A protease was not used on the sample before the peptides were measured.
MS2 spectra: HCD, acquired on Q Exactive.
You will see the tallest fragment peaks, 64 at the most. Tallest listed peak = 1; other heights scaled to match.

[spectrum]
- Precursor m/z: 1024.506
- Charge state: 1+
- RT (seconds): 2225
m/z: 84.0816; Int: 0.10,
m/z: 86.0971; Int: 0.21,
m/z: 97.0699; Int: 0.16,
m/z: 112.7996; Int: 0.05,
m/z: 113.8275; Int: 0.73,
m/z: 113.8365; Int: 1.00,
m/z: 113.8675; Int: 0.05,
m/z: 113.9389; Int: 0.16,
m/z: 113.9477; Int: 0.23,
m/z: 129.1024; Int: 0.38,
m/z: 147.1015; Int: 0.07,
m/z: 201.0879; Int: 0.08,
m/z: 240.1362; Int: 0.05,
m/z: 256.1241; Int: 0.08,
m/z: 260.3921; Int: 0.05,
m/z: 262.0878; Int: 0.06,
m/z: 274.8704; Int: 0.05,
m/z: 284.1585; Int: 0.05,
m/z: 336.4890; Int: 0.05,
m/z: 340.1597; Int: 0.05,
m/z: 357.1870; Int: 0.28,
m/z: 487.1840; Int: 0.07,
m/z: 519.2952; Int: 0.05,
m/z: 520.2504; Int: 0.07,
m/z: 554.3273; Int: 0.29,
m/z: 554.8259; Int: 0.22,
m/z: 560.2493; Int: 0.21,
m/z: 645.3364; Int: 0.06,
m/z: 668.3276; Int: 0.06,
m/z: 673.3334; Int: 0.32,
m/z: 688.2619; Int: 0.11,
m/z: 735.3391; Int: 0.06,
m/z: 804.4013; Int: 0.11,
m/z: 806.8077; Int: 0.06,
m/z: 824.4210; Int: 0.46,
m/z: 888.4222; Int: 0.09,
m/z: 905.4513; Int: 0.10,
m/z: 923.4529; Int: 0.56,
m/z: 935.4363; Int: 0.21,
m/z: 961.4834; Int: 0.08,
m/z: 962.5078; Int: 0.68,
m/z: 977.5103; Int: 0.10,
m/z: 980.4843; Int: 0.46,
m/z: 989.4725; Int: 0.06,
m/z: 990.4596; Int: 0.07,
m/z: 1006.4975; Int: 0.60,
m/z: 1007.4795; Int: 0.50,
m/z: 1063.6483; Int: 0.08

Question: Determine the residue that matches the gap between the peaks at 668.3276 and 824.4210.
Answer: Subtraction gives 156.0934, which matches the residue mass of arginine (R) (156.1011).

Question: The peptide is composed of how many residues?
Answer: A total of 9 residues.

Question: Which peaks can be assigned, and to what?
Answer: 668.3276 y6; 824.4210 y7 +R; 201.0879 b2 +AE; 357.1870 b3 +R; 520.2504 b4 +Y; 804.4013 b7 +GIN; 905.4513 b8 +T; 560.2493 b5-NH3; 673.3334 b6-NH3; 888.4222 b8-NH3; 1006.4975 p-H2O; 1007.4795 p-NH3; 86.0971 immonium L/I

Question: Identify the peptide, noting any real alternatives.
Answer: AERYGINTT
Probability correct: 0.99

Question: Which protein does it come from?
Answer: Transgelin-2 (TAGLN2, P37802), residues 100 to 108.

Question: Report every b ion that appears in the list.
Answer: b2, b3, b4, b7 and b8.